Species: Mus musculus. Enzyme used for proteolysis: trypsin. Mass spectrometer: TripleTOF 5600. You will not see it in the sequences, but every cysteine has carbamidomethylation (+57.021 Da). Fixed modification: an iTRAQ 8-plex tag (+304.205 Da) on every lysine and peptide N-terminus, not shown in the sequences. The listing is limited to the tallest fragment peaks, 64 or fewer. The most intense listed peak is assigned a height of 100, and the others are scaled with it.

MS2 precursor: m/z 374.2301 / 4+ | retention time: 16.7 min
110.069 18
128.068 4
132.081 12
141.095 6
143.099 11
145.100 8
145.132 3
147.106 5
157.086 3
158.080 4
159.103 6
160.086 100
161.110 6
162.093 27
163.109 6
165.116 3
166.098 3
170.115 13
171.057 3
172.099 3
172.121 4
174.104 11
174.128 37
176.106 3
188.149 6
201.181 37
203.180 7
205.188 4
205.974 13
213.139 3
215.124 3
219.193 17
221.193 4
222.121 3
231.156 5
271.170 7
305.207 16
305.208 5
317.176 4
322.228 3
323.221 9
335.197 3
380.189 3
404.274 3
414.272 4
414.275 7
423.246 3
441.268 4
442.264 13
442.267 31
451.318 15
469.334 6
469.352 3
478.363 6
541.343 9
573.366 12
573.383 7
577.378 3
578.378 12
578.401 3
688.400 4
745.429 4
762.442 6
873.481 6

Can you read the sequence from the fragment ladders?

For precursor m/z 374.2301 and charge 4+: neutral mass 1492.891 Da.

b ladder (N-terminus first), start = proton (1.007):
b1 442.267: +441.260 = H with the terminal +304.21
b2 541.343: +99.076 = V
b3 688.400: +147.057 = F
b4 745.429: +57.029 = G
b5 873.481: +128.052 = Q
MH+ - H2O - last b ion: 602.41 = residues not identified by this step

So far the sequence reads HVFGQ<gap 602.41>, with masses in place of the unread parts.

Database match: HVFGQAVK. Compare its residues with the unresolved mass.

The gap of 602.41 is AVK(+304.21), calculated 602.406.
Whole peptide: calculated 1492.898 Da, measured 1492.891.

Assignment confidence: near certain, 98%
Interpreted peaks: 110.07 [imm(H)]; 271.17 [b2++]; 305.21 [intact tag]; 414.28 [a1]; 442.27 [b1]; 451.32 [y1]; 541.34 [b2]; 688.40 [b3]; 745.43 [b4]; 873.48 [b5]